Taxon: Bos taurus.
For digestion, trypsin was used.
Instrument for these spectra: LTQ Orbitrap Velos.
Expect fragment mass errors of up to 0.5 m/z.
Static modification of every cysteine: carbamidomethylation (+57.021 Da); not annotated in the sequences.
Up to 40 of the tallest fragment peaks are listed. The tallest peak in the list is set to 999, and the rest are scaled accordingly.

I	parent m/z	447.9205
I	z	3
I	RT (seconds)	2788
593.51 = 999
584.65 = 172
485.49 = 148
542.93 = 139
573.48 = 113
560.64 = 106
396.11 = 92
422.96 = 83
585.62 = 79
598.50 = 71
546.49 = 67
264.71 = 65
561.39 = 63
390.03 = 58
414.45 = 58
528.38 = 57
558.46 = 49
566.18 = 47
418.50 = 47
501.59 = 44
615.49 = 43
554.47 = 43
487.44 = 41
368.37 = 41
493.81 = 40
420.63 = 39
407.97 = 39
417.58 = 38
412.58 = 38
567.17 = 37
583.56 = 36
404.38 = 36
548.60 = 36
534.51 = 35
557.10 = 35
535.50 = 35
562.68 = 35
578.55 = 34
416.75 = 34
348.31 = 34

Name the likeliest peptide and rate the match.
{"GVTDIKISPQQR": "99%"}

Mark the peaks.
396.11 (y10^3) | 485.49 (y8^2) | 528.38 (y4) | 542.93 (y9^2) | 584.65 (b11^2 or y10-H2O^2) | 593.51 (y10^2)